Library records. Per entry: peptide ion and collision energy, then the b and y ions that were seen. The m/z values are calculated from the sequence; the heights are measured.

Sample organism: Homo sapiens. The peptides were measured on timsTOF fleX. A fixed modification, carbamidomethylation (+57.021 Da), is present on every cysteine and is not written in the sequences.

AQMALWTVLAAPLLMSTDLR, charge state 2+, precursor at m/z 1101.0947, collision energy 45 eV
948.518 -> 999 <y8>
1045.571 -> 856 <y9>
1014.544 -> 678 <b9>
901.460 -> 624 <b8>
591.310 -> 606 <y5>
1085.581 -> 410 <b10>
1116.608 -> 375 <y10>
1156.618 -> 196 <b11>
1187.645 -> 196 <y11>

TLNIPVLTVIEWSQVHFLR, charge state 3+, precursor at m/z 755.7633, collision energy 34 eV
1026.075 -> 999 <y17(2+)>
1082.618 -> 522 <y18(2+)>
912.512 -> 488 <y15(2+)>
969.054 -> 359 <y16(2+)>
799.457 -> 292 <y6>
671.399 -> 264 <y5>
852.519 -> 219 <b8>
863.986 -> 174 <y14(2+)>
1072.569 -> 140 <y8>
1193.714 -> 123 <b11>
951.587 -> 67 <b9>
886.489 -> 62 <y7>

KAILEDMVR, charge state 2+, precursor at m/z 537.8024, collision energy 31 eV
946.503 -> 999 <y8>
762.381 -> 270 <y6>
670.377 -> 198 <b6>
875.466 -> 99 <y7>
900.486 -> 90 <b8>

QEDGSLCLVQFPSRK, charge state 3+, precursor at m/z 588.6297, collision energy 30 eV
974.578 -> 999 <y8>
762.426 -> 749 <y6>
430.157 -> 288 <b4>
861.494 -> 230 <y7>

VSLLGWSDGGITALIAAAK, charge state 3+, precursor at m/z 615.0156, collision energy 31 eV
972.479 -> 999 <b10>
928.583 -> 630 <y10>
1085.563 -> 576 <b11>
985.604 -> 565 <y11>
687.375 -> 337 <y14(2+)>

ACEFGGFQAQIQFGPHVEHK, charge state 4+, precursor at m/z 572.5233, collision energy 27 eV
890.450 -> 999 <y16(2+)>
968.393 -> 856 <b9>
950.484 -> 660 <y8>
897.356 -> 553 <b8>
1078.543 -> 553 <y9>
1096.452 -> 410 <b10>

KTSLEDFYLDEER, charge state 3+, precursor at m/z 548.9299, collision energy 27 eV
824.378 -> 999 <y6>
821.404 -> 777 <b7>
984.467 -> 629 <b8>
674.336 -> 592 <b6>
708.320 -> 204 <y11(2+)>

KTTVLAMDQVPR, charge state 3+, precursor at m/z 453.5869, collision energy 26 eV
614.326 -> 999 <y5>
816.403 -> 223 <y7>
544.294 -> 176 <b10(2+)>
860.455 -> 141 <b8>
929.487 -> 71 <y8>
988.513 -> 71 <b9>

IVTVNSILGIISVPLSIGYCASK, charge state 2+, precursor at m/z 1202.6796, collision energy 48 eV
897.540 -> 999 <b9>
1095.550 -> 999 <y10>
840.519 -> 793 <b8>
1123.708 -> 705 <b11>
1010.624 -> 367 <b10>
885.413 -> 147 <y8>